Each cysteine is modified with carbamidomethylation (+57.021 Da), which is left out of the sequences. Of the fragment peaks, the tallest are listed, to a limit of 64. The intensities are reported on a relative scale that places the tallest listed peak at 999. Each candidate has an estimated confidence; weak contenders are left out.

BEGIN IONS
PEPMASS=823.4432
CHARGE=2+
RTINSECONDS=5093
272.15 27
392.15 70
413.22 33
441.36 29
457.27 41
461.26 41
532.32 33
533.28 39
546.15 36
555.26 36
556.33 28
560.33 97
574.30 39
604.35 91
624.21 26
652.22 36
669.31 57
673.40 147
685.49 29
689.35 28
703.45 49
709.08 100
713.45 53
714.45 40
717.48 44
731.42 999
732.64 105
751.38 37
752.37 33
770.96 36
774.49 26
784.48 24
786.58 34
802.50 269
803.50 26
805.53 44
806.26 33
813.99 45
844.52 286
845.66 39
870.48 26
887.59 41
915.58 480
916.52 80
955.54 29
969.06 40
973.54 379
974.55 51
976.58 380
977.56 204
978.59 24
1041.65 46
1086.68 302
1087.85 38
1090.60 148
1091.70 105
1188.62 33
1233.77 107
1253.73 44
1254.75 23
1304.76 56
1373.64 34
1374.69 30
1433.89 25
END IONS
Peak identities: 413.22 -> b(4), 532.32 -> a(5), 533.28 -> y(5), 560.33 -> b(5), 673.40 -> b(6), 713.45 -> y(7)-18, 717.48 -> y(13)^2+, 731.42 -> y(7), 774.49 -> a(7), 784.48 -> b(7)-18, 802.50 -> b(7), 803.50 -> b(7) isotope, 844.52 -> y(8), 845.66 -> y(8) isotope, 887.59 -> a(8), 915.58 -> b(8), 916.52 -> b(8) isotope, 955.54 -> y(9)-18, 973.54 -> y(9), 974.55 -> y(9) isotope, 1086.68 -> y(10), 1087.85 -> y(10) isotope, 1233.77 -> y(11), 1304.76 -> y(12), 1433.89 -> y(13)
Putative peptide: IVEAFIEIPTGSQNK, probability 0.99
PTMs: none; Formula: C74H120N18O24; Calculated mass: 1644.8723 Da; Backbone bonds with an ion: 8 of 14; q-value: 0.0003; Source protein: Inorganic pyrophosphatase (ppa, A0A7V9Z377); Organism: Thermaerobacillus caldiproteolyticus

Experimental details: Sample from Thermaerobacillus caldiproteolyticus. Experimental condition: strain: 1A02591; material: culture supernatant (secretome); medium: casein medium (0.3% casein, 0.2% yeast extract, artificial seawater, pH 7.5); time: 12 h growth at 55°C; extract: TCA/acetone precipitated proteins, trypsin digest; genome: JAEILW000000000. Proteins were proteolysed with trypsin. Which instrument and fragmentation? LTQ Orbitrap Elite and CID. Low-resolution MS/MS; allow 0.5 m/z on fragment masses.